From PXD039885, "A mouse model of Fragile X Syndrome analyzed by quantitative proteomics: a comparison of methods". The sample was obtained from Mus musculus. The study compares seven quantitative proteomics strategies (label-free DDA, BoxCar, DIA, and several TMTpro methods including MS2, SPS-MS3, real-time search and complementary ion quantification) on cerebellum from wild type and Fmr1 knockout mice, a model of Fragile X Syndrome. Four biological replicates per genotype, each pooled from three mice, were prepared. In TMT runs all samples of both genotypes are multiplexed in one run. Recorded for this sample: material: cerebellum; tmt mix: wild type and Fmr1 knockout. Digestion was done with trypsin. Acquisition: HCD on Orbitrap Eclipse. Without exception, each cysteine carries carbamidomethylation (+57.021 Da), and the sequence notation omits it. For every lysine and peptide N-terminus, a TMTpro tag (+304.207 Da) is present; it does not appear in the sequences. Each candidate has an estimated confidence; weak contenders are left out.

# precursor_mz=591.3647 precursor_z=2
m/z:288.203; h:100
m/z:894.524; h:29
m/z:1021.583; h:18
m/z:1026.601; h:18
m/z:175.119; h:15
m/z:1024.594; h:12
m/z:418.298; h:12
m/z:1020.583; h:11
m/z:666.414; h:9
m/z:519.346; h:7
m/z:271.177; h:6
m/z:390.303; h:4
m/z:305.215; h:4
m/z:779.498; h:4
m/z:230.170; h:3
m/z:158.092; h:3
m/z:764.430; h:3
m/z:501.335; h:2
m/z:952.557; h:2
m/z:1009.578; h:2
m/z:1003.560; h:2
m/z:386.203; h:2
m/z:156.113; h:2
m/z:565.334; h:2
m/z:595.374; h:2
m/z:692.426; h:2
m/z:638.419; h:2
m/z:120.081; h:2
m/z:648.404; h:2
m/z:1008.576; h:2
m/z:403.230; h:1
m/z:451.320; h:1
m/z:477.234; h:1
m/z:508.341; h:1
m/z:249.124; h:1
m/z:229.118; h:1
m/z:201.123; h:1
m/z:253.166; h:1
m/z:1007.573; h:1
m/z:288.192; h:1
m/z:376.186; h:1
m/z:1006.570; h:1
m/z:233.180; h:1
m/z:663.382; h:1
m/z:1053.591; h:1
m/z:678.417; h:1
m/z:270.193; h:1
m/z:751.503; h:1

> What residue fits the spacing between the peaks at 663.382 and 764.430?
With a residue mass of 101.048, threonine (T) matches the gap of 101.048.

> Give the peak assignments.
y1 at 175.12, y2 at 288.20, y3 at 403.23, y5 at 663.38, y6 at 764.43, b1 at 418.30, b2 at 519.35, b3 at 666.41, b4 at 779.50, b5 at 894.52, y1-NH3 at 158.09, y2-H2O at 270.19, y2-NH3 at 271.18, y3-NH3 at 386.20, b2-H2O at 501.34, b3-H2O at 648.40, a1 at 390.30, a3 at 638.42, a4 at 751.50, int(LD-CO) at 201.12, int(LD) at 229.12, int(TF) at 249.12, int(FLD) at 376.19, int(TFLD) at 477.23, imm F at 120.08, whole tag at 305.22

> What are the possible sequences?
LTFLDLR
ID confidence: 99%

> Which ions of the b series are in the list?
b1, b2, b3, b4 and b5.

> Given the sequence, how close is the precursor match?
The calculated m/z equals 591.3643; accordingly, the error equals +0.7 ppm.